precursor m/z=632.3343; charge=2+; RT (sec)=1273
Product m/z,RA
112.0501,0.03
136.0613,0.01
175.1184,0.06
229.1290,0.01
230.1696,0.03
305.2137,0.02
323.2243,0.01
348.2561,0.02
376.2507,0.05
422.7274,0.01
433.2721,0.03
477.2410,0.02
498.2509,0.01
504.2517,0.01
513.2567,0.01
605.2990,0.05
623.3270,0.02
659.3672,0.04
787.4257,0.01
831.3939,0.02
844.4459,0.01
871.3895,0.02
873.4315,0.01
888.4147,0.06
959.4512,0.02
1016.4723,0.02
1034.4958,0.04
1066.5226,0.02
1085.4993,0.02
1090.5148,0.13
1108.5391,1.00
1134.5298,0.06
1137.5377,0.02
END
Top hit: [TMTpro]-AGPEQGSSAR
Est. probability: 99%
Could also be: none
Formula: C45[13C]7H87N15[15N]2O19; Theoretical neutral mass: 1262.6540 Da; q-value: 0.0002; From protein: EH domain-binding protein 1-like protein 1 (Ehbp1l1, Q99MS7); Location: 511-520; Species: Mus musculus; Measured neutral mass: 1262.654 Da
Labelled peaks: {"y1": 175.12, "y5": 477.24, "y6": 605.30, "y8": 831.39, "y9": 888.41, "b1": 376.25, "b2": 433.27, "b4": 659.37, "b5": 787.43, "b6": 844.45, "y2-NH3": 229.13, "y9-NH3": 871.39, "a1": 348.26, "precursor-H2O²⁺": 623.33, "tag ion": 305.21}

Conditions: The sample was taken from Mus musculus. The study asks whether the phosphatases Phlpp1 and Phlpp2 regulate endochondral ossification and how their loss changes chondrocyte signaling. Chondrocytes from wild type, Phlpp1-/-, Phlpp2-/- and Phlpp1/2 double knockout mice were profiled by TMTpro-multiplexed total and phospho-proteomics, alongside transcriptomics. The sample: material: chondrocytes; extract: total protein (unenriched); fraction: 01. The proteins were cleaved with trypsin. Instrument for these spectra: Orbitrap Fusion Lumos.